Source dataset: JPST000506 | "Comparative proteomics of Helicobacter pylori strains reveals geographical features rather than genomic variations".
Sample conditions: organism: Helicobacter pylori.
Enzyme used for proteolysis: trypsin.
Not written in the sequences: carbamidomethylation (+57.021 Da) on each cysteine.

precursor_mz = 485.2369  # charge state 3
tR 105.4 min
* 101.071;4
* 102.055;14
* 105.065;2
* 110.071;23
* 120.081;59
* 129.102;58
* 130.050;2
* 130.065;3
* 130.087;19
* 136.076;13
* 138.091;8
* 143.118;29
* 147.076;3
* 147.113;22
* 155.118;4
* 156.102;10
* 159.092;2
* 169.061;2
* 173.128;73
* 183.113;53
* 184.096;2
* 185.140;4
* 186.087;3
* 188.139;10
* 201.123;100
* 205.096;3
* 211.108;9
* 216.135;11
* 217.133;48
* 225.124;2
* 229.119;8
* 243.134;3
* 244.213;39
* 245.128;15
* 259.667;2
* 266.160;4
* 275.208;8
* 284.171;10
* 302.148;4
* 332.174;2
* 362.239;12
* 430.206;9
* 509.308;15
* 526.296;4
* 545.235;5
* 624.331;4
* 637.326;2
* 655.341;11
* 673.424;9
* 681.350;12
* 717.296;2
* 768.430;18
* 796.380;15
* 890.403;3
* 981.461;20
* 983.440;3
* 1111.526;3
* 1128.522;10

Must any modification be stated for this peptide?
No reportable modification.

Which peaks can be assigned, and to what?
- imm. Q, 101.071
- a1, 102.055
- imm. F, 120.081
- y1-H2O, 129.102
- y1-NH3, 130.087
- y1, 147.113
- a2, 201.123
- b2-H2O, 211.108
- b2, 229.119
- y2, 275.208
- PFG internal, 302.148
- y6-H2O^2, 332.174
- y3, 362.239
- PFGQ internal, 430.206
- y4, 509.308
- PFGQD internal, 545.235
- y5, 624.331
- y6, 681.350
- y7, 796.380
- y9, 981.461
- y10, 1128.522

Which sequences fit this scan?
{"EVPFGQDGDFSKK": "99%"}

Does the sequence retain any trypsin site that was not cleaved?
The sequence shows 1: after K12.